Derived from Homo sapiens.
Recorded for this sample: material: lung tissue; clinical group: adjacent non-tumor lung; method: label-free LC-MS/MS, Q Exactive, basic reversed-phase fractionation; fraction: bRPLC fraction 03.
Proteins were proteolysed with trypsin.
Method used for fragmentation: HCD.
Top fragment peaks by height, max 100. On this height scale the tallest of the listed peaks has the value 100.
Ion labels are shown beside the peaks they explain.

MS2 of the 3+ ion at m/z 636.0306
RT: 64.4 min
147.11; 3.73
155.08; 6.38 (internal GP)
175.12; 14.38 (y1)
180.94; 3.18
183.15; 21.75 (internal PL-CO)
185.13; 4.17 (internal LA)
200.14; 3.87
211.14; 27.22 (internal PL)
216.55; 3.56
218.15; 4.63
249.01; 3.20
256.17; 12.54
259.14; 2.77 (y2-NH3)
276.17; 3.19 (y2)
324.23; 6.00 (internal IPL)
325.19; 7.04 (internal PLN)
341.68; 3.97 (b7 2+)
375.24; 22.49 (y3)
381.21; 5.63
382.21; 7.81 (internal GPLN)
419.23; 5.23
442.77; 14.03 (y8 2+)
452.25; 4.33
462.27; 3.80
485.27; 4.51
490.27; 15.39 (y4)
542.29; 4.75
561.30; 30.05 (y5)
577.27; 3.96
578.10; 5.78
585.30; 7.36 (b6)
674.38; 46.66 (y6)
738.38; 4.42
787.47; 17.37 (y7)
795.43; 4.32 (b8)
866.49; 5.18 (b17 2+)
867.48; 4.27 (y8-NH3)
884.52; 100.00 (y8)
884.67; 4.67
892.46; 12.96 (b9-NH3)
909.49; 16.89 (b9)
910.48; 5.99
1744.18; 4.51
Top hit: [Carbamyl]-KEGGLGPLNIPLLADVTR
Probability correct: 99%
Other possibilities: nothing close
Precursor mass error: +0.8 ppm; Intensity explained: 81%; Backbone bonds with an ion: 12 of 17; Protein's organism: Homo sapiens